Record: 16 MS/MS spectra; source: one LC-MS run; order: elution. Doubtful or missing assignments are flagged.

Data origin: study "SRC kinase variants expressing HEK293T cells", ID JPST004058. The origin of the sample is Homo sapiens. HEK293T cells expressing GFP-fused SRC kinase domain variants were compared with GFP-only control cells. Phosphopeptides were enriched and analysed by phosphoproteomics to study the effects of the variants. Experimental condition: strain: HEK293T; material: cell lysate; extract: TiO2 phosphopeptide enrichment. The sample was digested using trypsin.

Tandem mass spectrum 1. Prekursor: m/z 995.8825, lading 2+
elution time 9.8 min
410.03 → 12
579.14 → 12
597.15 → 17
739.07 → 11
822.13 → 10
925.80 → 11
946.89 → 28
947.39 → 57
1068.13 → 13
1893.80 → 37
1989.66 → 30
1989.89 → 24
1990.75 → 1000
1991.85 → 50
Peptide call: RSDVQEESEGS[Phospho]DTDDNK
Match confidence: unlikely, 20%
Not ruled out: RSDVQEES[Phospho]EGSDTDDNK, unlikely, 15%; RS[Phospho]DVQEESEGSDTDDNK, unlikely, 10%; RSDVQEESEGSDT[Phospho]DDNK, unlikely, 10%
The fragments leave the site open.
Fragment assignments, taking the likeliest candidate: 946.89: precursor-H3PO4++, 947.39: precursor-H3PO4++ iso1, 1990.75: precursor

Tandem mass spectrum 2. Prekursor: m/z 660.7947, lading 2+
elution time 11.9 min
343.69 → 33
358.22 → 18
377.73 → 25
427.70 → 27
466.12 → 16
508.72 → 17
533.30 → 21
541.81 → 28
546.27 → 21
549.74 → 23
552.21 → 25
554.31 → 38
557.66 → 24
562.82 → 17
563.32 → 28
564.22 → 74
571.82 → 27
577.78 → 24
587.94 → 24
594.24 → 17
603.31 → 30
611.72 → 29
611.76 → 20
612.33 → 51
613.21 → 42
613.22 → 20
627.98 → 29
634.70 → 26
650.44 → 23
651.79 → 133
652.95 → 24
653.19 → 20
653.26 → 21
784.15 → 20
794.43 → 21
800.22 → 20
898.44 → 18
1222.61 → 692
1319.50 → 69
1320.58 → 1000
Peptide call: S[Phospho]RSRTS[Phospho]PITR
Match confidence: unlikely, 20%
Not ruled out: SRS[Phospho]RTS[Phospho]PITR, unlikely, 10%; S[Phospho]RSRTSPIT[Phospho]R, unlikely, 5%; SRSRTS[Phospho]PIT[Phospho]R, unlikely, 5%
The fragments leave the site open.
Fragment assignments, taking the likeliest candidate: 651.79: precursor-H2O++, 1320.58: precursor

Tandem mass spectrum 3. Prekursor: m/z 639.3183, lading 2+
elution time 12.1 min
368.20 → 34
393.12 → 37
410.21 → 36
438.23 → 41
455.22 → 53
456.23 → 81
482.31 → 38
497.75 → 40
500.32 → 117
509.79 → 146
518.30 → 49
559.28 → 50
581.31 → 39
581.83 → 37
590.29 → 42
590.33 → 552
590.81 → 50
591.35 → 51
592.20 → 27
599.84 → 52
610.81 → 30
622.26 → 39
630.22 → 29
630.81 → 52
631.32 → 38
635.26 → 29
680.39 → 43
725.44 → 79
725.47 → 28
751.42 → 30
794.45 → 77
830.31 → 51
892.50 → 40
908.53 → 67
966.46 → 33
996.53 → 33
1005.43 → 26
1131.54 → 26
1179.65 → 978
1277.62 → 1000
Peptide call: GSQLS[Phospho]PQPQKK
Match confidence: probable, 90%
Not ruled out: GS[Phospho]QLSPQPQKK, unlikely, 10%
The fragments leave the site open.
Fragment assignments, taking the likeliest candidate: 368.20: b4-H2O, 455.22: b5-H3PO4, 482.31: y4-H2O, 500.32: y4, 518.30: y9-H3PO4++, 590.33: precursor-H3PO4++, 610.81: y10++, 630.81: precursor-NH3++, 725.44: y6, 794.45: y7-H3PO4, 1131.54: b10, 1277.62: precursor

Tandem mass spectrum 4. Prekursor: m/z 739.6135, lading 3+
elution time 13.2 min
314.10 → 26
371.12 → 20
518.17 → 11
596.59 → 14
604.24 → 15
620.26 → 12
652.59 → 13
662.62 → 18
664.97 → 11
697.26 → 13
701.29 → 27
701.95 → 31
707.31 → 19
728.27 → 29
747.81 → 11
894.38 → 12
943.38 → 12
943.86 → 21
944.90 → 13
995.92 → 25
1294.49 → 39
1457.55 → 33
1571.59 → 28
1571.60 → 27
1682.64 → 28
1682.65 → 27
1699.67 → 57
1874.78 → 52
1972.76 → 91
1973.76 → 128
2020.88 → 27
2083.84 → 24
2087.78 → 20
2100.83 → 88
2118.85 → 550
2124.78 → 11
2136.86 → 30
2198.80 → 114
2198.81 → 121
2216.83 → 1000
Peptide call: [Acetyl]-SDSGEQNYGERESRS[Phospho]AS[Phospho]R
Match confidence: unlikely, 25%
Not ruled out: [Acetyl]-SDSGEQNYGERES[Phospho]RS[Phospho]ASR, unlikely, 25%; [Acetyl]-SDSGEQNYGERES[Phospho]RSAS[Phospho]R, unlikely, 25%; [Acetyl]-SDSGEQNY[Phospho]GERESRS[Phospho]ASR, unlikely, 5%
The fragments leave the site open.
Fragment assignments, taking the likeliest candidate: 314.10: b3-H2O, 371.12: b4-H2O, 518.17: b5, 894.38: y15-H3PO4++, 1294.49: y10, 1457.55: y11, 1571.60: y12, 1682.64: y13-NH3, 1699.67: y13, 1874.78: y16-H3PO4, 1972.76: y16, 1973.76: y16 iso1, 2087.78: y17, 2216.83: precursor

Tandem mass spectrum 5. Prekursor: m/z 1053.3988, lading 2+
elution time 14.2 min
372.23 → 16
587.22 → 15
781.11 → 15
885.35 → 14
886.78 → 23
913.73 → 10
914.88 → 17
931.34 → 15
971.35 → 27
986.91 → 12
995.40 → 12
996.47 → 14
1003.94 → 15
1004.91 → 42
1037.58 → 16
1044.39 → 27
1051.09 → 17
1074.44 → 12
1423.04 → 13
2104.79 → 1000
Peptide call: TESS[Phospho]PSEASQHSMQS[Phospho]PQK
Match confidence: unlikely, 20%
Not ruled out: TES[Phospho]SPSEASQHSMQS[Phospho]PQK, unlikely, 10%; T[Phospho]ESSPSEASQHSMQS[Phospho]PQK, unlikely, 10%
The fragments leave the site open.
Fragment assignments, taking the likeliest candidate: 372.23: y3, 885.35: y7, 931.34: b17-H3PO4++, 971.35: b17-H2O++, 1044.39: precursor-H2O++

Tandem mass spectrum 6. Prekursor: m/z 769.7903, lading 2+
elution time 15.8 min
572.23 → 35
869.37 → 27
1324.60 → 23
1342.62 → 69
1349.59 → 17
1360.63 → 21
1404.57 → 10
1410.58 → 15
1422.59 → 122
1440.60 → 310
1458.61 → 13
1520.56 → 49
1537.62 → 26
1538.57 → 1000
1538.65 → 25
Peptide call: GREC[Carbamidomethyl]S[Phospho]PTSS[Phospho]LER
Match confidence: unlikely, 25%
Not ruled out: GREC[Carbamidomethyl]S[Phospho]PTS[Phospho]SLER, unlikely, 25%; GREC[Carbamidomethyl]S[Phospho]PT[Phospho]SSLER, unlikely, 10%
The fragments leave the site open.
Fragment assignments, taking the likeliest candidate: 572.23: b5-H3PO4, 869.37: y7, 1538.57: precursor

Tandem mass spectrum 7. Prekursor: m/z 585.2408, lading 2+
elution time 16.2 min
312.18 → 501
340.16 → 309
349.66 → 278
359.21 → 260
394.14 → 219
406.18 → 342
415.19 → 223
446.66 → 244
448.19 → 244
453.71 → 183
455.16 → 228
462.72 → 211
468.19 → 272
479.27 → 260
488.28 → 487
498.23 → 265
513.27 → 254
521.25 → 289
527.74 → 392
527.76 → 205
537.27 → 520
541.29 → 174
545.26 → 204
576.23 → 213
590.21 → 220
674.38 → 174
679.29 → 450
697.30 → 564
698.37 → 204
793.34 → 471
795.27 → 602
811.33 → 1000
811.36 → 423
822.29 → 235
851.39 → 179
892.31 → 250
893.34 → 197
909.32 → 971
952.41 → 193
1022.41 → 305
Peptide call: FLNSS[Phospho]NDHR
Match confidence: probable, 90%
Not ruled out: FLNS[Phospho]SNDHR, unlikely, 5%
The fragments leave the site open.
Fragment assignments, taking the likeliest candidate: 312.18: y2, 406.18: y7-H3PO4++, 446.66: y7-NH3++, 455.16: y7++, 462.72: y8-H3PO4++, 576.23: precursor-H2O++, 697.30: y6-H3PO4, 795.27: y6, 811.33: y7-H3PO4, 892.31: y7-NH3, 909.32: y7, 1022.41: y8

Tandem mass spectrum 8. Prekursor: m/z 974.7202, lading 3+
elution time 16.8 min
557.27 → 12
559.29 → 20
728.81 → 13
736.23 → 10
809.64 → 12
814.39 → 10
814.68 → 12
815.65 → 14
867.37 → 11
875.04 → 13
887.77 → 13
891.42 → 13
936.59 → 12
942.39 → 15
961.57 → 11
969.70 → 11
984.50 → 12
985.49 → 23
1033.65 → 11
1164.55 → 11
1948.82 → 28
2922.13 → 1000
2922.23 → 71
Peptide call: no peptide assigned

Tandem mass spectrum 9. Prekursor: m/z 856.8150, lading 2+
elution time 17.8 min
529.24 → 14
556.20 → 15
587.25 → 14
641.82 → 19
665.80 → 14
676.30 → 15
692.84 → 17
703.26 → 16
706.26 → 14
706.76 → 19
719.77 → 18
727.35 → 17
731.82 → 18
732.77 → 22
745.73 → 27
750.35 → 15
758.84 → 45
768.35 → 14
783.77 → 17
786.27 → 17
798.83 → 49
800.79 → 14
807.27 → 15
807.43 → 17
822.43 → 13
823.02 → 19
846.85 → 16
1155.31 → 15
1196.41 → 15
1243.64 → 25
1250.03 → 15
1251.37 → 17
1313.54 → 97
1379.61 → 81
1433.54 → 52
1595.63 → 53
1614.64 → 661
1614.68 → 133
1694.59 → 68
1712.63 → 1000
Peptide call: WDS[Phospho]ESNS[Phospho]ERDVTK
Match confidence: unlikely, 35%
Not ruled out: WDS[Phospho]ESNSERDVT[Phospho]K, unlikely, 15%; WDS[Phospho]ES[Phospho]NSERDVTK, unlikely, 15%; WDSES[Phospho]NS[Phospho]ERDVTK, unlikely, 10%
The fragments leave the site open.
Fragment assignments, taking the likeliest candidate: 706.26: y11++, 706.76: y11++ iso1, 783.77: b12++, 1251.37: b9, 1313.54: y11-H3PO4, 1712.63: precursor

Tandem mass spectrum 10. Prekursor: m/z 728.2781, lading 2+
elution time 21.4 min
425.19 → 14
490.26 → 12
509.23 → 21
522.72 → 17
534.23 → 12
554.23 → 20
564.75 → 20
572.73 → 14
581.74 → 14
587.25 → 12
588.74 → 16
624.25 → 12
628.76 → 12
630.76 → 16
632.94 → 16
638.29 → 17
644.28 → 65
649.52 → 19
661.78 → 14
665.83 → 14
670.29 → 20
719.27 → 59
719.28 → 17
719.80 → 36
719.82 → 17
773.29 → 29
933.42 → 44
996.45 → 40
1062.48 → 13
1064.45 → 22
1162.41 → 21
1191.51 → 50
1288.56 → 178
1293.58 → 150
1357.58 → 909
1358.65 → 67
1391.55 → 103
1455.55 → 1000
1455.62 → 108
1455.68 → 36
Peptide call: S[Phospho]PEEHLEEMM[Oxidation]K
Match confidence: probable, 85%
Not ruled out: S[Phospho]PEEHLEEM[Oxidation]MK, unlikely, 5%
The fragments leave the site open.
Fragment assignments, taking the likeliest candidate: 425.19: y3, 522.72: y8-H2O++, 554.23: y4, 587.25: y9-H2O++, 719.27: precursor-H2O++, 773.29: b6, 933.42: y7, 1062.48: y8, 1064.45: b9-H3PO4, 1162.41: b9, 1191.51: y9, 1288.56: y10, 1455.55: precursor

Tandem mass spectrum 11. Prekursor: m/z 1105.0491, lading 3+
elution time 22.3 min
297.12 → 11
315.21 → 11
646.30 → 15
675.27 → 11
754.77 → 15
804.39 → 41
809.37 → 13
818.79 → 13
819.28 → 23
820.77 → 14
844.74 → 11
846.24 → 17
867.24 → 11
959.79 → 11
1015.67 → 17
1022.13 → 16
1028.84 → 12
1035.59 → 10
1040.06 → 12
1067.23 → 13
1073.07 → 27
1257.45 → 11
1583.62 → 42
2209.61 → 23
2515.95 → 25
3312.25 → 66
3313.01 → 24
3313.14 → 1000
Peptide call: DDDHGLMEESQQY[Phospho]C[Carbamidomethyl]GSSEEDHGNQGNS[Phospho]K
Match confidence: unlikely, 15%
Not ruled out: DDDHGLMEESQQYC[Carbamidomethyl]GSS[Phospho]EEDHGNQGNS[Phospho]K, unlikely, 10%; DDDHGLMEESQQYC[Carbamidomethyl]GS[Phospho]SEEDHGNQGNS[Phospho]K, unlikely, 10%; DDDHGLMEESQQY[Phospho]C[Carbamidomethyl]GSS[Phospho]EEDHGNQGNSK, unlikely, 10%
The fragments leave the site open.
Fragment assignments, taking the likeliest candidate: 754.77: y14-NH3++, 1028.84: y17++, 1257.45: b11, 3313.14: precursor

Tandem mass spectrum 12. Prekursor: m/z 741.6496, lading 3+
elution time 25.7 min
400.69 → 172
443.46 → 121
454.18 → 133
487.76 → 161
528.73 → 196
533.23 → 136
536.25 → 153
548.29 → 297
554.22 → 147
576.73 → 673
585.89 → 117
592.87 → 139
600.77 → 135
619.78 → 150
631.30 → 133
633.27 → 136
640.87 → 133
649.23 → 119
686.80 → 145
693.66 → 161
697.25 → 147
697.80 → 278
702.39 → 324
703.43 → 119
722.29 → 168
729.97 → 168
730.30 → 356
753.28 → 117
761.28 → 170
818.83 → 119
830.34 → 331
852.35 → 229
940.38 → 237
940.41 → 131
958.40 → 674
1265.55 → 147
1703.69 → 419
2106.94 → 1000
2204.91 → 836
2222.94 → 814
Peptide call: VNEHEQDGNELQTT[Phospho]PEFR
Match confidence: probable, 85%
Not ruled out: VNEHEQDGNELQT[Phospho]TPEFR, unlikely, 5%
The fragments leave the site open.
Fragment assignments, taking the likeliest candidate: 536.25: y8++, 548.29: y4, 576.73: b10++, 600.77: y9++, 633.27: b11++, 830.34: y6, 852.35: b7, 940.38: y7-H2O, 958.40: y7, 1265.55: b11, 2222.94: precursor

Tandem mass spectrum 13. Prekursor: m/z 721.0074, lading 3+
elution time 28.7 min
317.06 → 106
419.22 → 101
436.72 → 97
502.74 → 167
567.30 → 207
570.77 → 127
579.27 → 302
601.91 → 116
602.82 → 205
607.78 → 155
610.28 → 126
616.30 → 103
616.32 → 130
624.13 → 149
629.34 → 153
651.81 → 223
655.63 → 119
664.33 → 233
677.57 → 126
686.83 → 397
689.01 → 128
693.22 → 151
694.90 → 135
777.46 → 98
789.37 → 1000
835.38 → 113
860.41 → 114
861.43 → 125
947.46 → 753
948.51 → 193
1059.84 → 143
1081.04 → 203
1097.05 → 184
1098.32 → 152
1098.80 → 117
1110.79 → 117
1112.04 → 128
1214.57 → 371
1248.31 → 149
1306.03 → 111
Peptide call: KAS[Phospho]AEGPLLGPEAAPSGEGAGSK
Match confidence: probable, 90%
Fragment assignments: 419.22: y5, 502.74: b10++, 579.27: y13++, 607.78: y14++, 664.33: y15++, 686.83: b14++, 789.37: y9, 860.41: y10, 947.46: b9, 1214.57: y14

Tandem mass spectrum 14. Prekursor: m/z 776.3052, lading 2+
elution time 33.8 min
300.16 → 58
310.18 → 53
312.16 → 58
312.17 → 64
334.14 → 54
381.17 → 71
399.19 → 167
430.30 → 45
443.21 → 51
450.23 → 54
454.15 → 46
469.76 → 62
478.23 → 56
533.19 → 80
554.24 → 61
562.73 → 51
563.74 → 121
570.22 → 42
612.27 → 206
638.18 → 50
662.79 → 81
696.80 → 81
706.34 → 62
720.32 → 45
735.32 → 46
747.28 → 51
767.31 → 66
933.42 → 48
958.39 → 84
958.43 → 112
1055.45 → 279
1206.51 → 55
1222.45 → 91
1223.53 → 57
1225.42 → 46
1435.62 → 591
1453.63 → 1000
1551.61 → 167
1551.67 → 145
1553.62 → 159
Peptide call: ETVS[Phospho]PPC[Carbamidomethyl]FDEYK
Match confidence: confident, 99%
Fragment assignments: 310.18: y2, 399.19: b4-H3PO4, 554.24: y4, 612.27: y10-H3PO4++, 767.31: precursor-H2O++, 958.39: y7, 1055.45: y8, 1222.45: y9, 1223.53: y10-H3PO4, 1551.61: precursor

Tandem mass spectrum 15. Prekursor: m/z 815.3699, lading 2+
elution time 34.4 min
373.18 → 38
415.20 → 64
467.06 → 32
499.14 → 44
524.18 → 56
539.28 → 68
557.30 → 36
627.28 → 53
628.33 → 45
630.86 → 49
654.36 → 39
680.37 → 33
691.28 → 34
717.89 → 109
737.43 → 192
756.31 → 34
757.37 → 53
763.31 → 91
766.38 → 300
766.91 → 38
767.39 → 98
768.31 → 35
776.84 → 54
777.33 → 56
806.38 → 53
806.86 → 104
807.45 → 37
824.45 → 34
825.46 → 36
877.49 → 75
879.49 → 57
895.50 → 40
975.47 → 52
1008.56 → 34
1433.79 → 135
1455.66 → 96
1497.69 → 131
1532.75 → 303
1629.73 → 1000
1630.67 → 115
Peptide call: SSS[Phospho]SLLAS[Phospho]PGHISVK
Match confidence: unlikely, 35%
Not ruled out: SSSS[Phospho]LLAS[Phospho]PGHISVK, unlikely, 25%; S[Phospho]SSSLLAS[Phospho]PGHISVK, unlikely, 20%; SS[Phospho]SSLLAS[Phospho]PGHISVK, unlikely, 10%
The fragments leave the site open.
Fragment assignments, taking the likeliest candidate: 524.18: b5-H2O, 557.30: b6-H3PO4, 628.33: b7-H3PO4, 737.43: y7, 766.38: precursor-H3PO4++, 806.38: precursor-H2O++, 806.86: precursor-NH3++, 877.49: y9-H3PO4, 975.47: y9, 1455.66: y13, 1629.73: precursor

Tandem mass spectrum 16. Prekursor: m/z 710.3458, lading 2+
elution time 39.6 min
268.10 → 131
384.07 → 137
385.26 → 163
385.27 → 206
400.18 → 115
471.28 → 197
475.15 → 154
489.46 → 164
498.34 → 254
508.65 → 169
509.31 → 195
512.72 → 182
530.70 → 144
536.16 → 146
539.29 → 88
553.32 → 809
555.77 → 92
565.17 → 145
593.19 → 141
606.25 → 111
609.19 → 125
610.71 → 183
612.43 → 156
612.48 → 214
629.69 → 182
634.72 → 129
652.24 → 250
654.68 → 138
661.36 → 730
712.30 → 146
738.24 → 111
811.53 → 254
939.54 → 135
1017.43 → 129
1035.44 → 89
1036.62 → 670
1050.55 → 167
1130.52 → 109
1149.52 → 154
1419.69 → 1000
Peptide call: SES[Phospho]PQEALLLPR
Match confidence: probable, 95%
Fragment assignments: 385.26: y3, 498.34: y4, 553.32: y10-H3PO4++, 609.19: b5, 661.36: precursor-H3PO4++, 738.24: b6, 1017.43: b9-H2O, 1035.44: b9, 1036.62: y9, 1050.55: b10-H3PO4, 1130.52: b10-H2O, 1419.69: precursor